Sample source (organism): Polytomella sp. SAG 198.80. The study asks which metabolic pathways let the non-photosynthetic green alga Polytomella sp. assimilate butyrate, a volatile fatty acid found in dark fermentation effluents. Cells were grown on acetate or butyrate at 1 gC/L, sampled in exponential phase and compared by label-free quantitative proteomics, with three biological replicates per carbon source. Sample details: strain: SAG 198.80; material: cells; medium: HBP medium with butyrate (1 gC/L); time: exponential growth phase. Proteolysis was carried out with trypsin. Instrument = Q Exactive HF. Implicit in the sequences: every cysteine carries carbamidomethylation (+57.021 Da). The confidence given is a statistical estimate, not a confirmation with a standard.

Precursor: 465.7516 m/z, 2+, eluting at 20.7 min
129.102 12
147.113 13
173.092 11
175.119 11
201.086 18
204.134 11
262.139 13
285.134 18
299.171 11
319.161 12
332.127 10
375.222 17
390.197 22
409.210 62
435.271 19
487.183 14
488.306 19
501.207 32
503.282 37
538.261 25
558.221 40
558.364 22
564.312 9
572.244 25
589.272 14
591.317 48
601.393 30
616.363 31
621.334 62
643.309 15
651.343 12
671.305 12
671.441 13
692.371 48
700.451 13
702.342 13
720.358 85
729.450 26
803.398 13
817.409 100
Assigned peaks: y1-H2O = 129.102, y1 = 147.113, int(MEA) = 332.127, y7++ = 409.210, int(PEME) = 487.183, int(PEMEA) = 558.221, y5 = 591.317, a6 = 643.309, b6 = 671.305, y6-H2O = 702.342, y6 = 720.358, y7 = 817.409
Proposed peptide: IPEMEALK
Posterior probability: 99%
Modified residues: none
Elemental formula: C41H71N9O13S
Theoretical neutral mass: 929.4892 Da
Intensity explained: 42%
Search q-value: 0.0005
Residues the ladder does not order: M4-A6
Another precursor seems to contribute: AELLLADGK, 2+, precursor 465.27. Ions: b2 = 201.086, y2 = 204.134, y3 = 319.161, y4 = 390.197, y5 = 503.282, y6 = 616.363, y7 = 729.450